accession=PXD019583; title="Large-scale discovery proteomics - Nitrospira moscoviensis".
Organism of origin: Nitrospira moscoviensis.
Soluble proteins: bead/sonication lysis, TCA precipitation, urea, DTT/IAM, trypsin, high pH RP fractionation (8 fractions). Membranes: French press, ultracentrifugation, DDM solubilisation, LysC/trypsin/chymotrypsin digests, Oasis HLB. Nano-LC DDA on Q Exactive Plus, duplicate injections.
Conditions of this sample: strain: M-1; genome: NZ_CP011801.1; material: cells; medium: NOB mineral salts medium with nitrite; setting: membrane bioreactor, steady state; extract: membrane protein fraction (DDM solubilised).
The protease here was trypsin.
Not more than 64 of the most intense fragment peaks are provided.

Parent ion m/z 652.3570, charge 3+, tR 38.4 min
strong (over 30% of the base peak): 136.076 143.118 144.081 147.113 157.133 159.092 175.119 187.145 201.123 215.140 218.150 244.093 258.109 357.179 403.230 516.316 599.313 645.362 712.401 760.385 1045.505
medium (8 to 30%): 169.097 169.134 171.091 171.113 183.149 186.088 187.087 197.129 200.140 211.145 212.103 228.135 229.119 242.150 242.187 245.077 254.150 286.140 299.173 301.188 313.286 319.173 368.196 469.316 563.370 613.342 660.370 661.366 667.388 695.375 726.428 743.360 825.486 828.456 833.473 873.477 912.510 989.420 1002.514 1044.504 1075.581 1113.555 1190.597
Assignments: 147.113 y1+ | 218.150 y2+ | 403.230 y4+ | 516.316 y5+ | 645.362 y6+ | 760.385 y7+ | 873.477 y8+ | 1002.514 y9+ | 244.093 b2+ | 357.179 b3+ | 599.313 b5+ | 712.401 b6+ | 825.486 b7+ | 200.140 y2-H2O+ | 201.123 y2-NH3+ | 743.360 y7-NH3+ | 1113.555 y10-NH3+ | 695.375 b6-NH3+ | 299.173 int. IGQ | 469.316 int. LKNI
Candidates, best first:
- DQLKNILQELDEIGQAK	firm, 99%
PTMs: none | Elemental formula: C84H143N23O30 | Precursor mass error: +6.2 ppm | Source protein: Putative TonB-dependent receptor (NITMOv2_0554, A0A0K2G7T3) | Protein positions: 72-88 | Organism: Nitrospira moscoviensis | Observed mass: 1954.049 Da